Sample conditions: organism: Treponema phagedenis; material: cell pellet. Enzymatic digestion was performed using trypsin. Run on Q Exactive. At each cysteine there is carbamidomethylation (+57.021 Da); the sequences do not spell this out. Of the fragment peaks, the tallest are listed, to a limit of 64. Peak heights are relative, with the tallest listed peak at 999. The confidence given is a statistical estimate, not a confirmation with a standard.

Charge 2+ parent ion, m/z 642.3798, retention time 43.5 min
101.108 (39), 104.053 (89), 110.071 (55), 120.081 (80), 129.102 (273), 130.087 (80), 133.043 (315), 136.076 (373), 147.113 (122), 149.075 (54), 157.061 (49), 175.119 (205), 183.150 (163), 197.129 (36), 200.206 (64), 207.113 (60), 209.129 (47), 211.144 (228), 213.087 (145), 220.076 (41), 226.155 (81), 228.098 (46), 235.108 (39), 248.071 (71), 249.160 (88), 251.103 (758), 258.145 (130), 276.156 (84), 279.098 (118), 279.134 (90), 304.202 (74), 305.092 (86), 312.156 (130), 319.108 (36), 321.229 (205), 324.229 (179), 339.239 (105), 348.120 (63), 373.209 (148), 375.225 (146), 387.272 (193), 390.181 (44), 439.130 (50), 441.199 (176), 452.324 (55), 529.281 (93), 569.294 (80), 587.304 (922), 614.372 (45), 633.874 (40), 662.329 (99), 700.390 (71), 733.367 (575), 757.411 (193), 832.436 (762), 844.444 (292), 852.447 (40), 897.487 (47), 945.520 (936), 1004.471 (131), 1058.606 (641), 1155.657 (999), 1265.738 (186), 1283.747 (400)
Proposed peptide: KPLLVACDLVR
Match probability: 99%
Chemical formula: C57H102N16O15S; Monoisotopic mass: 1282.7431 Da; Matched intensity: 51%; Cleavages seen: 8 of 10; Observed mass: 1282.745 Da; Order not fixed by the main ion series: C7-D8, L9-V10
Marked peaks: a1 = 101.108; imm. C(cam) = 133.043; y1 = 175.119; internal PL-CO = 183.150; b2-NH3 = 209.129; internal PL = 211.144; b2 = 226.155; b3-H2O = 321.229; internal PLL = 324.229; b3 = 339.239; y3 = 387.272; b4 = 452.324; y5 = 662.329; y6 = 733.367; y7 = 832.436; b8 = 897.487; y8 = 945.520; y9 = 1058.606; y10 = 1155.657; prec = 1283.747